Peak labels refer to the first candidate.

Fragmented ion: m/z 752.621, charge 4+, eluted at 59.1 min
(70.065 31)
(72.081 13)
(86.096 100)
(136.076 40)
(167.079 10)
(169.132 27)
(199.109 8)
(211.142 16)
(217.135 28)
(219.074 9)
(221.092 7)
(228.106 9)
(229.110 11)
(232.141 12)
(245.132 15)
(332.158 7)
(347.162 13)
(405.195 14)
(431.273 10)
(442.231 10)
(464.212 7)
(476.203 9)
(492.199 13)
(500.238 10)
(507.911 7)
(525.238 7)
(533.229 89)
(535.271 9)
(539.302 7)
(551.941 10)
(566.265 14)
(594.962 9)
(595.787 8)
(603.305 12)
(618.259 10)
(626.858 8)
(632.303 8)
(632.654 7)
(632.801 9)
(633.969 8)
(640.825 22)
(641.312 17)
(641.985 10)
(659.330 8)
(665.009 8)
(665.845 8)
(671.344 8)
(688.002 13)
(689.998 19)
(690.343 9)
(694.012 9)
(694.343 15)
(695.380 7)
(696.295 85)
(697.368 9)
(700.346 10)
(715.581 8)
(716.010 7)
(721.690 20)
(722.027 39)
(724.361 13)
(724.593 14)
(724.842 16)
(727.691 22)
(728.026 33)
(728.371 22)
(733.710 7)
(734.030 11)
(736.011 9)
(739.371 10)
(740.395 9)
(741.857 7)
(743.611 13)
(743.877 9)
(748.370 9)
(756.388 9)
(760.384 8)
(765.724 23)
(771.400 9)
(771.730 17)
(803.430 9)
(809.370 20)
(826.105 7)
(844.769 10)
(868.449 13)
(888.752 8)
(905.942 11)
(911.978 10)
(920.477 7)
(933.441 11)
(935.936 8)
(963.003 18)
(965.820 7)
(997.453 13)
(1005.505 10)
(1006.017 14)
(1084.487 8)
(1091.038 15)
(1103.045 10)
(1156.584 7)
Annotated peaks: {"y2+ +GR": 232.141, "y3+ +D": 347.162, "y4+ +E": 476.203, "y5+ +G": 533.229, "y6+ +Y": 696.295, "y7+ +L": 809.370, "y7++": 405.195, "y9+ +ST": 997.453, "y10+ +S": 1084.487, "b2+ +IP": 211.142, "b5+ +SSG": 442.231, "b8+ +YVV": 803.430, "b13++": 665.845, "b18++": 905.942, "b19+++ +I": 641.985, "b20++ +S": 1006.017, "b22+++ +ST": 733.710, "b23++ +L": 1156.584, "b23+++": 771.400, "b25+++ +YG": 844.769, "b10-H2O+": 1005.505, "b22-H2O++": 1091.038, "parent-NH3++++": 748.370, "internal GY": 221.092, "imm(P)": 70.065, "imm(V)": 72.081, "imm(L/I)": 86.096, "imm(Y)": 136.076, "b23+++ iso1": 771.730}
What it could be:
* IPSSGYVVYGVAHQHTGGISSTLYGEDGR - high
Modifications: none
Elemental formula: C132H199N37O44
Matched intensity: 42%
Backbone bonds with an ion: 13 of 28
Measured neutral mass: 3006.455 Da

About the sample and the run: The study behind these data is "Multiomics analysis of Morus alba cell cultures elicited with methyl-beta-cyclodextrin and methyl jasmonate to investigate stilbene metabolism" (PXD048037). Source organism: Morus alba. Recorded for this sample: material: suspension culture cells; extract: total protein, phenol extraction, tryptic digest; time: 48 h. The proteins had been digested by trypsin. Tandem mass spectra were obtained on 6550 iFunnel Q-TOF LC/MS by means of CID fragmentation.